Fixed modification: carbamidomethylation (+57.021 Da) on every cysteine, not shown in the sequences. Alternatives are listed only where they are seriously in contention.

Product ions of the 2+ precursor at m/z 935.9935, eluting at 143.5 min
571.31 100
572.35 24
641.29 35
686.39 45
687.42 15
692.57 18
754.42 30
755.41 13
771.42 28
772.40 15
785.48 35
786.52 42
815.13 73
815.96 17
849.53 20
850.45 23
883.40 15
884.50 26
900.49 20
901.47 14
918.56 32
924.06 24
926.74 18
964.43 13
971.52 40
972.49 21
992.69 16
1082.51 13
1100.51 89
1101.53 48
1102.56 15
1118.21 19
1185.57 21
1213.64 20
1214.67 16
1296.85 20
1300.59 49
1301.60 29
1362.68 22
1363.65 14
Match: LEGPFNIESVVDPIDVK (0.99)
Modified residues: none
Monoisotopic mass: 1869.9724 Da
Share of listed intensity explained: 76%
Bond coverage: 9 of 16
Observed mass: 1869.972 Da
Residues whose order the peaks leave open: L1-E2, P4-N6, P13-K17
Interpreted peaks: 571.31 -> y5+; 686.39 -> y6+ +D; 785.48 -> y7+ +V; 884.50 -> y8+ +V; 971.52 -> y9+ +S; 1100.51 -> y10+ +E; 1213.64 -> y11+ +I; 786.52 -> y14++ +PFN; 815.13 -> y15++ +G; 771.42 -> b7+; 900.49 -> b8+ +E; 1185.57 -> b11+ +SVV; 1300.59 -> b12+ +D; 1082.51 -> y10-H2O+; 641.29 -> b6-NH3+; 754.42 -> b7-NH3+; 883.40 -> b8-NH3+; 572.35 -> y5+ M+1; 687.42 -> y6+ M+1; 755.41 -> b7-NH3+ M+1; 772.40 -> b7+ M+1; 901.47 -> b8+ M+1; 972.49 -> y9+ M+1; 1101.53 -> y10+ M+1; 1214.67 -> y11+ M+1; 1301.60 -> b12+ M+1

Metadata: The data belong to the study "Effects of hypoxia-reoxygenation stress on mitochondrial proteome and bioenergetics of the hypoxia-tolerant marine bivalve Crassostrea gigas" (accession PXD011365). The material is from Magallana gigas. Sample conditions: material: gill mitochondria; extract: phosphoprotein-enriched mitochondrial proteins. The proteins were cleaved with trypsin. Fragmentation type: CID. MS2 resolution: low (0.5 m/z tolerance).